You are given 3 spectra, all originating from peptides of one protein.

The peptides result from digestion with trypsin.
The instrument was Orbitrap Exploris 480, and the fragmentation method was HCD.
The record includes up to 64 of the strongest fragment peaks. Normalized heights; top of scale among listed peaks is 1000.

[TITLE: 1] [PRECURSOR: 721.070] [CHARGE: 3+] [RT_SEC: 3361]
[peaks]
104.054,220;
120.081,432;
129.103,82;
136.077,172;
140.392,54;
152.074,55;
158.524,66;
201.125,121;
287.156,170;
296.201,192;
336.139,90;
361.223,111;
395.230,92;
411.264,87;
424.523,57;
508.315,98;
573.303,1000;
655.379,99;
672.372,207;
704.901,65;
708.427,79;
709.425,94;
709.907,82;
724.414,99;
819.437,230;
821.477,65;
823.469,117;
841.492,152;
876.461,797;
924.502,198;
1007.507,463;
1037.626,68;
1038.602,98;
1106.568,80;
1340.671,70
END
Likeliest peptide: ISIPPTVLFSVMGFVPDVSR
Reliability: near certain
Identified fragments: 104.05: immonium M; 120.08: immonium F; 201.13: b(2); 287.16: y(5)^2; 296.20: b(3)-H2O; 336.14: int. MGF; 361.22: y(3); 395.23: int. SIPP; 411.26: b(4); 508.32: b(5); 573.30: y(5); 672.37: y(6); 708.43: b(7); 819.44: y(7); 876.46: y(8); 924.50: y(17)^2; 1007.51: y(9); 1037.63: b(10)-H2O; 1106.57: y(10); 1340.67: y(12)

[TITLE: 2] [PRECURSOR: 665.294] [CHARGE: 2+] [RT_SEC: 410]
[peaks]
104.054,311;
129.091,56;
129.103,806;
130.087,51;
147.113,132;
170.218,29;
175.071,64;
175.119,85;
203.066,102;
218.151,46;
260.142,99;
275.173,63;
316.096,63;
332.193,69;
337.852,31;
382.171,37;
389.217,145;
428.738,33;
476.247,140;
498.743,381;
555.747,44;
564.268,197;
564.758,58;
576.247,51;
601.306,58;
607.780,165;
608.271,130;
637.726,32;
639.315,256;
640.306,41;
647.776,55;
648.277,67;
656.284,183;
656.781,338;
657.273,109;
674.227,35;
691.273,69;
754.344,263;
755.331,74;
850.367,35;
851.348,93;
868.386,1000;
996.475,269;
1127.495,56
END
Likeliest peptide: DSMKNDYSGGGAK
Reliability: near certain
Identified fragments: 104.05: immonium M; 129.10: y(1)-H2O; 130.09: y(1)-NH3; 147.11: y(1); 175.07: a(2); 203.07: b(2); 218.15: y(2); 260.14: int. MK; 275.17: y(3); 316.10: b(3)-H2O; 332.19: y(4); 389.22: y(5); 476.25: y(6); 498.74: y(10)^2; 555.75: y(11)-NH3^2; 564.27: y(11)^2; 576.25: b(5); 607.78: y(12)^2; 639.32: y(7); 656.28: prec-H2O^2; 656.78: prec-NH3^2; 691.27: b(6); 754.34: y(8); 850.37: y(9)-H2O; 851.35: y(9)-NH3; 868.39: y(9); 996.48: y(10)

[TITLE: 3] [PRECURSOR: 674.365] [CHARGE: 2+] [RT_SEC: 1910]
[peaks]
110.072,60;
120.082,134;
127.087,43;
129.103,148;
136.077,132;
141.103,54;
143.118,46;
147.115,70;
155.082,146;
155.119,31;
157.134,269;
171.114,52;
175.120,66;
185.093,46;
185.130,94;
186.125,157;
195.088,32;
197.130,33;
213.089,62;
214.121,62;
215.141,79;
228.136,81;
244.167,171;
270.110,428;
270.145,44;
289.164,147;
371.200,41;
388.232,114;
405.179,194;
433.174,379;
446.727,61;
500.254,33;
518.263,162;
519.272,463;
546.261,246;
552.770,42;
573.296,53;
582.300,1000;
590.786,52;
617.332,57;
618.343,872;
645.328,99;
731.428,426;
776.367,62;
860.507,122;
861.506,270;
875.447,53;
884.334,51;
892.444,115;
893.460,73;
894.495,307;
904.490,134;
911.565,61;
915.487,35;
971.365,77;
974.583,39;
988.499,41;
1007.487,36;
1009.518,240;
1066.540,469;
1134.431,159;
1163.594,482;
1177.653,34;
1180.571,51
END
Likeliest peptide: ALPGDYIVMVGGR
Reliability: near certain
Identified fragments: 127.09: int. PG-CO; 136.08: immonium Y; 155.08: int. PG; 157.13: a(2); 175.12: y(1); 185.13: b(2); 214.12: int. VGG; 270.11: int. PGD; 289.16: y(3); 388.23: y(4); 433.17: int. PGDY; 519.27: y(5); 546.26: int. PGDYI; 573.30: y(11)-H2O^2; 582.30: y(11)^2; 618.34: y(6); 645.33: int. PGDYIV; 731.43: y(7); 894.50: y(8); 1009.52: y(9); 1066.54: y(10); 1163.59: y(11)

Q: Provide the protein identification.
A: Phosphoribosylformylglycinamidine synthase subunit PurL (purL, A0A4P6HMW7, Solidesulfovibrio carbinolicus).

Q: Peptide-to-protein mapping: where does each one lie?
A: ALPGDYIVMVGGR (443-455), DSMKNDYSGGGAK (789-801), ISIPPTVLFSVMGFVPDVSR (802-821).

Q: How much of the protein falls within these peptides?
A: Out of 997 residues, 46; that is 5%.